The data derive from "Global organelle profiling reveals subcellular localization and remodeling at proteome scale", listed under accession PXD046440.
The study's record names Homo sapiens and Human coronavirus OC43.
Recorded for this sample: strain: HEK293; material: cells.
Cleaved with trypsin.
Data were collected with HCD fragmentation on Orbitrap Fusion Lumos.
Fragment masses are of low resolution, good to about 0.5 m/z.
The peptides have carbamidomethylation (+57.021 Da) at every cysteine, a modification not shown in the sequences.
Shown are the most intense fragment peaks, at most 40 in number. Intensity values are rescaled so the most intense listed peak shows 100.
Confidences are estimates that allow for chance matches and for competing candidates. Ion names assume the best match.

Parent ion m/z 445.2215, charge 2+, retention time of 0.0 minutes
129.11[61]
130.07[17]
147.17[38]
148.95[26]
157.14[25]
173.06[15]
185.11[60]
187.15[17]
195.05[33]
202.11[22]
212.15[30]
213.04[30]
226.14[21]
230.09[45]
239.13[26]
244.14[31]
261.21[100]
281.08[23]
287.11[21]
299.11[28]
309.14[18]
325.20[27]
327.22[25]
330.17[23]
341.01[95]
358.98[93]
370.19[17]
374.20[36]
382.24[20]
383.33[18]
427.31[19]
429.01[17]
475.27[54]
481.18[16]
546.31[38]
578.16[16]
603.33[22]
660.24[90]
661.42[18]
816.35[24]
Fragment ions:
  147.17 y(1) +K
  261.21 y(2) +N
  374.20 y(3) +I
  475.27 y(4) +T
  546.31 y(5) +A
  603.33 y(6) +G
  660.24 y(7) +G
  230.09 b(2) +DN
  287.11 b(3) +G
  129.11 y(1)-H2O
  244.14 y(2)-NH3
  202.11 a(2)
  661.42 y(7) 13C
Candidates, best first:
- DNGGATINK (prob. 0.99)
Modified residues: none | Chemical formula: C35H60N12O15 | Mass error: -1.9 ppm | Matched intensity: 42% | Bonds covered: 7 of 8 | Taxon: Homo sapiens | Neutral mass: 888.428 Da | Stretches of unproven order: D1-N2